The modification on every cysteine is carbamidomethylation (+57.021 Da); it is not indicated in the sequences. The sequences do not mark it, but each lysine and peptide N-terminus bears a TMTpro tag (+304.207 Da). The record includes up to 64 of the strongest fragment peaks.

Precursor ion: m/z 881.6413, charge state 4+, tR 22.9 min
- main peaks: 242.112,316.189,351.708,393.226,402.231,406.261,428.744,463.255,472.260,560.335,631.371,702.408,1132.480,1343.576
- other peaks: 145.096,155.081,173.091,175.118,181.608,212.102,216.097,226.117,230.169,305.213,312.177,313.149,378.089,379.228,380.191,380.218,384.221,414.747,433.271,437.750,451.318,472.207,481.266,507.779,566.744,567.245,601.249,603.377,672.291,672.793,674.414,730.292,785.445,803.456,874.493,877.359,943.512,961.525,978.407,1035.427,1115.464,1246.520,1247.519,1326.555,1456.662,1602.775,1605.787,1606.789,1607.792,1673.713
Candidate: TPGAATASASGAAEDGACGCLPNPGTFEECHR
ID confidence: 99%
Mods: only the fixed ones
Bond coverage: 20 of 31
Taxon: Homo sapiens
Observed mass: 3522.536 Da
Order taken from the database: P2-G3, A9-C18, G19-C20
Labelled peaks: 175.118 = y1, 312.177 = y2, 472.207 = y3, 601.249 = y4, 730.292 = y5, 877.359 = y6, 978.407 = y7, 1035.427 = y8, 1132.480 = y9, 566.744 = y9 2+, 1246.520 = y10, 1343.576 = y11, 672.291 = y11 2+, 1456.662 = y12, 1673.713 = y14, 406.261 = b1, 560.335 = b3, 631.371 = b4, 702.408 = b5, 803.456 = b6, 874.493 = b7, 961.525 = b8, 1115.464 = y9-NH3, 1326.555 = y11-NH3, 785.445 = b6-H2O, 943.512 = b8-H2O, 603.377 = a4, 674.414 = a5, 145.096 = AT-CO internal, 155.081 = PG internal, 173.091 = AT internal, 212.102 = PN internal, 216.097 = ASG internal, 226.117 = PGA internal, 378.089 = CGC internal, 305.213 = intact tag, 567.245 = y9 2+ 13C, 672.793 = y11 2+ 13C, 1247.519 = y10 13C

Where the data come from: organism=Homo sapiens. Digested with trypsin. Acquisition details: instrument Orbitrap Eclipse, fragmentation HCD.